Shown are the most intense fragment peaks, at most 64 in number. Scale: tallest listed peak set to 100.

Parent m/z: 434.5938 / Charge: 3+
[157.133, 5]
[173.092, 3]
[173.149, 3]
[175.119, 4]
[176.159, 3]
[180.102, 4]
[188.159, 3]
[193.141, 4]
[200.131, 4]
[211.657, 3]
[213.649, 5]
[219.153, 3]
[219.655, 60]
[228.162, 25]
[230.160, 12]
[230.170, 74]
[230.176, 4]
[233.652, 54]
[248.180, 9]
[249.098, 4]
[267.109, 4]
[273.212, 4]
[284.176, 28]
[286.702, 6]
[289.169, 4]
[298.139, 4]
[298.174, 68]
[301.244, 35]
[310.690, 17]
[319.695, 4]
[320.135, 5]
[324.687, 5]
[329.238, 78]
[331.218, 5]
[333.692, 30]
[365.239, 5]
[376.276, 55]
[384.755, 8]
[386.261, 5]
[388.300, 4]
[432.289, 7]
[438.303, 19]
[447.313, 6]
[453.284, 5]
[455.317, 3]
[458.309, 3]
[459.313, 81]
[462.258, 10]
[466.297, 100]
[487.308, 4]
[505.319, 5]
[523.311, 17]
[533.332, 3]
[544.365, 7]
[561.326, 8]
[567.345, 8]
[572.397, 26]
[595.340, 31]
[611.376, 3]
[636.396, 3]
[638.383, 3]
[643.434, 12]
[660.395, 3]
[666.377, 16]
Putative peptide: (tmt)-VHEALM(ox)K(tmt) (0.99)
Molecular formula: C52[13C]8H102N12[15N]2O15S; Theoretical neutral mass: 1300.7579 Da; Precursor mass error: +1.3 ppm; Matched intensity: 70%; Observed mass: 1300.760 Da; Residues whose order the peaks leave open: none
Annotation:
b2: 466.297
y2-CH4SO: 459.313
b1: 329.238
cleaved tag: 230.170
b3^2+: 298.174
y1: 376.276
b2^2+: 233.652
a1: 301.244
b3: 595.340
b4^2+: 333.692
y3-CH4SO: 572.397
a2: 438.303
y2: 523.311
b4: 666.377
y4-CH4SO: 643.434
a3: 567.345
b4-H2O^2+: 324.687
int. HE-H2O: 249.098
int. HE: 267.109
b3-H2O^2+: 289.169
y3: 636.396
a4: 638.383

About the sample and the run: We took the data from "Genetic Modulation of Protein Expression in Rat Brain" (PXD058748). Organism: Rattus norvegicus. Sample conditions: material: whole brain. Protease: trypsin. These are HCD spectra acquired on Orbitrap Fusion.